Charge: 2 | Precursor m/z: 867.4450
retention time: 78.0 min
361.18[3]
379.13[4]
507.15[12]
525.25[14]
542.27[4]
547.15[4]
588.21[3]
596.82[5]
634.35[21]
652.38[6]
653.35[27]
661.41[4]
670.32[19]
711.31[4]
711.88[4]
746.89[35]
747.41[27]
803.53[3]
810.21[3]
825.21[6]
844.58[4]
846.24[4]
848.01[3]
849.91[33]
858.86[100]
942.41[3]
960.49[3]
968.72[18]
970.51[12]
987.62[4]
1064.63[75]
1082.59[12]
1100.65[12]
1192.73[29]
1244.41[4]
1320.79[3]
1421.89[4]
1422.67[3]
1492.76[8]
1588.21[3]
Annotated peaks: 361.18 [y3], 634.35 [y6], 747.41 [y7], 1064.63 [y10], 1192.73 [y11], 596.82 [y11^2], 1320.79 [y12], 711.31 [y13^2], 1492.76 [y14], 746.89 [y14^2], 803.53 [y15^2], 542.27 [b5], 670.32 [b6], 987.62 [b9], 1100.65 [b10], 525.25 [b5-NH3], 652.38 [b6-H2O], 653.35 [b6-NH3], 970.51 [b9-NH3], 1082.59 [b10-H2O], 858.86 [precursor-H2O^2]
Top candidate: QLATQQPGYISGETLK
How sure: very strong
Calculated mass: 1732.8996 Da; Explained intensity: 78%; Bond coverage: 9 of 15; Source protein: Antibiotic biosynthesis monooxygenase (dsmv_1970, S7TWR3); Neutral mass: 1732.875 Da

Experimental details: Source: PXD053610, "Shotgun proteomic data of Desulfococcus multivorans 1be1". organism=Desulfococcus multivorans DSM 2059. Cell pellets lysed in urea/thiourea buffer, reduced (DTT), alkylated (iodoacetamide), trypsin in-solution digest; nanoLC trap-column with 25 cm C18, 240-min gradient; captive spray ESI, amaZon speed ETD ion trap, positive mode, top-20 MS/MS. Sample conditions: strain: 1be1 (DSM 2059); material: cells; extract: whole-cell lysate, tryptic digest (soluble proteins, shotgun). Digestion protease: trypsin. The instrument used was Bruker Daltonics amaZon series. The fragment scans are low resolution (about ±0.5 m/z).